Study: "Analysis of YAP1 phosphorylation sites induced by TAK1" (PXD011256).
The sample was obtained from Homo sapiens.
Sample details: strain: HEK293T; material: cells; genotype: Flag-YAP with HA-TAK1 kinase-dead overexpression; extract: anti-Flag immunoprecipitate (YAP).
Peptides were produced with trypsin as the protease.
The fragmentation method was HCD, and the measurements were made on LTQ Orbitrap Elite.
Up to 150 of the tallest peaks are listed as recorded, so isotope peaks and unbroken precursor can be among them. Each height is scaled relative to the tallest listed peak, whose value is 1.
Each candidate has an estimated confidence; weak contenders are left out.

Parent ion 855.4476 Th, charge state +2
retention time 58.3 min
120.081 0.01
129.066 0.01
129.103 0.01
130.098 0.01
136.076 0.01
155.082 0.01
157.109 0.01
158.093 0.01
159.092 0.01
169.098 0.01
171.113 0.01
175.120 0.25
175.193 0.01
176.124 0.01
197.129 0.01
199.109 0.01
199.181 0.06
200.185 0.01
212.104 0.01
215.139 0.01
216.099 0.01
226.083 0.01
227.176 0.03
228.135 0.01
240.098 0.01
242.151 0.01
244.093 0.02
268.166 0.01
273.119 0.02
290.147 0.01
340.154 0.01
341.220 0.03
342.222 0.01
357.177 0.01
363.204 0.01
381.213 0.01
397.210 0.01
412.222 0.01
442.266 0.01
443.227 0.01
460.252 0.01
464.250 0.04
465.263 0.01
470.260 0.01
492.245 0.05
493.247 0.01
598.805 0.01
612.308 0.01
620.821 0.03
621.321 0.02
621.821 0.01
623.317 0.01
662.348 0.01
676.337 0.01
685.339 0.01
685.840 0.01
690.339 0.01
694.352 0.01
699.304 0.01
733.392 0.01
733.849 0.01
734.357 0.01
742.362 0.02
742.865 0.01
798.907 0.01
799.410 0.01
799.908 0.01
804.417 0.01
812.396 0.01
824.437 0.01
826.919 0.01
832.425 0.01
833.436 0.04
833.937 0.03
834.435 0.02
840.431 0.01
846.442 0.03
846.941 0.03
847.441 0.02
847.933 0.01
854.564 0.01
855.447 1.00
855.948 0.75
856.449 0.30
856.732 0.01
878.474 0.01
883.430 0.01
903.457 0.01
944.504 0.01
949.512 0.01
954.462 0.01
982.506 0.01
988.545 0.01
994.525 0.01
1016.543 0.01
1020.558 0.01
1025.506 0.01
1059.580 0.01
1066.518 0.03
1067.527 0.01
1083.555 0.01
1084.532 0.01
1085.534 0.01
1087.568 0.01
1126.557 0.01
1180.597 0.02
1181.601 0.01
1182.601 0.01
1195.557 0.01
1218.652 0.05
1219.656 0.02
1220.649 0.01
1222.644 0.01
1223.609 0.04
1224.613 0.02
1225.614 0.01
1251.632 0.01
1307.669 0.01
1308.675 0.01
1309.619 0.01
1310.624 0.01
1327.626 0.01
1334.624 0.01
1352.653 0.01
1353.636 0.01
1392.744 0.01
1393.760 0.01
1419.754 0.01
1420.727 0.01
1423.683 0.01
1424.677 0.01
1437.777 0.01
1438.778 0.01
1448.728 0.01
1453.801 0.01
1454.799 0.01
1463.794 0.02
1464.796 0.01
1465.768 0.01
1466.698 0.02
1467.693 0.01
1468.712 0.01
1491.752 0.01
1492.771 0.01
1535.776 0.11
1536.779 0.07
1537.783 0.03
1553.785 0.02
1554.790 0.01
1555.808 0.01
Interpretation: IINEPTAAAIAYGLDR plus a sodium ion in place of a proton (+21.982 Da), site not determined (0.90)
Neutral mass: 1708.881 Da
Matched peaks: {"855.447": "parent^2+", "855.948": "parent^2+ iso1", "856.449": "parent^2+ iso2", "175.120": "y1", "1535.776": "b15", "1536.779": "b15 iso1", "199.181": "a2", "492.245": "b4", "1218.652": "y12", "464.250": "a4", "227.176": "b2", "846.941": "parent-17^2+", "341.220": "b3", "846.442": "parent-18^2+", "1537.783": "b15 iso2", "847.441": "parent-17^2+ iso1", "1219.656": "y12 iso1", "742.362": "y14^2+", "1466.698": "y14-17", "273.119": "y2-17", "136.076": "Y immonium", "158.093": "y1-17", "1307.669": "b13", "798.907": "y15^2+", "176.124": "y1 iso1", "733.849": "y14-17^2+", "1467.693": "y14-17 iso1", "290.147": "y2", "685.339": "y13^2+", "228.135": "int(IN)", "799.410": "y15^2+ iso1", "171.113": "int(GL)", "493.247": "b4 iso1", "742.865": "y14^2+ iso1", "1020.558": "y10", "1059.580": "a11", "157.109": "y1-18", "734.357": "y14-17^2+ iso1", "199.109": "int(PT)", "1087.568": "b11", "1220.649": "y12 iso2", "1352.653": "y13-17", "694.352": "y6", "623.317": "y5", "988.545": "a10", "949.512": "y9", "903.457": "b9", "1016.543": "b10", "200.185": "a2 iso1", "685.840": "y13^2+ iso1", "1308.675": "b13 iso1", "799.908": "y15^2+ iso2", "832.425": "b8", "878.474": "y8", "460.252": "y4", "676.337": "y6-18", "342.222": "b3 iso1", "690.339": "b6", "443.227": "y4-17", "662.348": "a6", "412.222": "int(PTAAA)"}